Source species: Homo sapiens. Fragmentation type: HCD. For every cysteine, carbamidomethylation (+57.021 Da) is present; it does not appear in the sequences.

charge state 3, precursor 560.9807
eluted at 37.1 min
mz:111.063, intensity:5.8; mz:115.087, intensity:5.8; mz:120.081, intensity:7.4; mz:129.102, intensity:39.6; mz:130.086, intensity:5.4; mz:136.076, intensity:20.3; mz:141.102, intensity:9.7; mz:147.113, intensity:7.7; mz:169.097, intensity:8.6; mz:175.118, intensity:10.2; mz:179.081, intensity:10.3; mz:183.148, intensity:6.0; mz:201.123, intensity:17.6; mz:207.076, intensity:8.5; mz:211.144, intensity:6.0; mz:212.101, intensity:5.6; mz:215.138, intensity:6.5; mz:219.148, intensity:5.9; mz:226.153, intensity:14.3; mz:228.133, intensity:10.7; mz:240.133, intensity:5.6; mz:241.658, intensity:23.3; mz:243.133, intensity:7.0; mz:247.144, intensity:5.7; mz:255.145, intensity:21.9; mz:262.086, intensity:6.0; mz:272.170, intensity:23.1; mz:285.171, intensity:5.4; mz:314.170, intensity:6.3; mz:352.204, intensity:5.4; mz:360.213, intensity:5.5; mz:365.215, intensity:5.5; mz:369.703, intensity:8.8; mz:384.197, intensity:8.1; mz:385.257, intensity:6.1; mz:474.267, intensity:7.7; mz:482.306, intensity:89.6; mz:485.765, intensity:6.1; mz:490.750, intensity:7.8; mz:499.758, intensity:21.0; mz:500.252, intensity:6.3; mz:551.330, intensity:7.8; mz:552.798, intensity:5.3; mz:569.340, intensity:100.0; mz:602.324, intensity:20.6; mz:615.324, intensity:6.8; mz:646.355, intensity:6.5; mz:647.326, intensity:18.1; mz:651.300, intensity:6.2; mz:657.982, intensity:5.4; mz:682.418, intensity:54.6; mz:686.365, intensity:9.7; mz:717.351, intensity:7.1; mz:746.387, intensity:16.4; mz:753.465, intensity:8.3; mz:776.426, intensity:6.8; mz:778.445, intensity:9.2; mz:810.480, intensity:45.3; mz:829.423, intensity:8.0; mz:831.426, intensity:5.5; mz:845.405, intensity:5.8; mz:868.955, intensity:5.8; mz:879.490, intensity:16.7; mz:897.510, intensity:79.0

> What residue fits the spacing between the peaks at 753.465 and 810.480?
The gap comes to 57.015. The residue that fits is glycine (G), residue mass 57.021.

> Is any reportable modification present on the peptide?
Nope.

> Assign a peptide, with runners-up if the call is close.
- ITRMNPASGALSPLPR | 90%

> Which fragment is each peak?
175.118	y1
272.170	y2
385.257	y3
482.306	y4
241.658	y4^2+
569.340	y5
285.171	y5^2+
682.418	y6
753.465	y7
810.480	y8
897.510	y9
215.138	b2
500.252	b10^2+
255.145	y2-NH3
551.330	y5-H2O
879.490	y9-H2O
647.326	y13-NH3^2+
243.133	b4-NH3^2+
384.197	b7-NH3^2+
141.102	PA-CO internal
169.097	PA internal
183.148	PL-CO internal
201.123	LS internal
211.144	PL internal
212.101	NP internal

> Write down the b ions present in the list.
b2 and b10.

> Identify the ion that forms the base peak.
m/z 569.340, ion y5, the last 5 residues (SPLPR), charge 1+.

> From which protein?
AMMECR1-like protein (AMMECR1L, Q6DCA0), residues 76 to 91.